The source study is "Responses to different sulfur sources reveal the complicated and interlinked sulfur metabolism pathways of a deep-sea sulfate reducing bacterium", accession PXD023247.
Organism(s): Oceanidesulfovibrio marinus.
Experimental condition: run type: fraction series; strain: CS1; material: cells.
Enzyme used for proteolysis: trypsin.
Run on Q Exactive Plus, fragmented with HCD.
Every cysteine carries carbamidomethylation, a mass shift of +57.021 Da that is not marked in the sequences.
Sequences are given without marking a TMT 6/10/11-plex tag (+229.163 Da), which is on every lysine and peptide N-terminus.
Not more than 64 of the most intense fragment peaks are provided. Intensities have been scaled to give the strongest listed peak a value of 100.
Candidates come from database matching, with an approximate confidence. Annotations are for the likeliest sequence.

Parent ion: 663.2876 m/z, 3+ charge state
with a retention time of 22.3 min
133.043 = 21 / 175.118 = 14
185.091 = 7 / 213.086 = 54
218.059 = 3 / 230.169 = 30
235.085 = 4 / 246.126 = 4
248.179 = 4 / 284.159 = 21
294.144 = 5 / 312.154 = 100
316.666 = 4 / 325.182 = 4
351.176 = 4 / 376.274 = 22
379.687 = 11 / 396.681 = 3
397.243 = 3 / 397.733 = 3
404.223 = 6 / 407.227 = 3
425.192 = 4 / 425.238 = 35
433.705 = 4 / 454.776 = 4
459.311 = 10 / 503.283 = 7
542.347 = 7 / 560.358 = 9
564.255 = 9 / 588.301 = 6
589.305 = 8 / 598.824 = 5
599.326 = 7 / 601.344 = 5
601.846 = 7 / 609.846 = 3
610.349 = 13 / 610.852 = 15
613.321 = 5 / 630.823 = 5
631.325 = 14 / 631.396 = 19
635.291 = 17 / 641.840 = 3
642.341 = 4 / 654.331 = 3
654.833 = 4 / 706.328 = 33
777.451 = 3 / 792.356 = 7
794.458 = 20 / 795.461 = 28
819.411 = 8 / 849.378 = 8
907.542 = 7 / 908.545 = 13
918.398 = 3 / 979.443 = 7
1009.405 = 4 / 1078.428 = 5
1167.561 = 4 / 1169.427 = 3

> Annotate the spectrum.
175.118 → y1
404.223 → y4
564.255 → y5
635.291 → y6
706.328 → y7
819.411 → y8
979.443 → y9
503.283 → b2
792.356 → b4
849.378 → b5
1009.405 → b6
1169.427 → b7
133.043 → immonium C(cam)
230.169 → cleaved tag

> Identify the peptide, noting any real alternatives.
CIECGCCIAACGTAR
Conf.: near certain
Alternatives: none

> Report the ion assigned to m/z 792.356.
At m/z 792.356: b4, corresponding to the first 4 residues (CIEC), charge 1+.

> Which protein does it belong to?
succinate dehydrogenase (DQK91_21635, A0A6P1ZE78), residues 151 to 165.

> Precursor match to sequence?
The calculated m/z is 663.2874, so the error is +0.2 ppm.